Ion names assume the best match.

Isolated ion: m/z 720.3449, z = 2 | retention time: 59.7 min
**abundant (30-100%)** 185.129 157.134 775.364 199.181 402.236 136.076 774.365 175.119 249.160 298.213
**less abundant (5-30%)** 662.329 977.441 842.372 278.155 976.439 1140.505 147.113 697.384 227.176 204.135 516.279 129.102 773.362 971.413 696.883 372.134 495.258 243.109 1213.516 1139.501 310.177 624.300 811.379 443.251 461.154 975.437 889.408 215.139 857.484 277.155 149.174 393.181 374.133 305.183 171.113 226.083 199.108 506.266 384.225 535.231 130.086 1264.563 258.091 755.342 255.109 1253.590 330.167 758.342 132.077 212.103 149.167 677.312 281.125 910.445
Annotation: y1 (147.113), y2 (310.177), y4 (495.258), y5 (624.300), y6 (755.342), y7 (842.372), y8 (971.413), y10 (1213.516), b2 (227.176), y1-H2O (129.102), y1-NH3 (130.086), a2 (199.181), imm. Y (136.076)
Top candidate: IINQESMENAYK (near certain)
Formula: C61H98N16O22S; Matched intensity: 22%; Backbone bonds with an ion: 8 of 11; Source protein: Lipid A biosynthesis (KDO)2-(Lauroyl)-lipid IVA acyltransferase (htrB, D5RA60); Protein positions: 95-106; Organism: Fusobacterium nucleatum; Precursor neutral mass: 1438.675 Da

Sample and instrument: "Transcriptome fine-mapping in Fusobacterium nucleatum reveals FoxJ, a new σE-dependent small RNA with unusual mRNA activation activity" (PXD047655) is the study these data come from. Source organism: Fusobacterium nucleatum subsp. nucleatum ATCC 23726. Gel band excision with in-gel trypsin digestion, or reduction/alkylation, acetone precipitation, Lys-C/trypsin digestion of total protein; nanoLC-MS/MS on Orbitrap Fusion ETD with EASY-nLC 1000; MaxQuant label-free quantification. Recorded for this sample: strain: ATCC 23726; material: cells; genome: NZ_CP028109.1. The enzyme used for digestion was trypsin. Acquired on Orbitrap Fusion with HCD.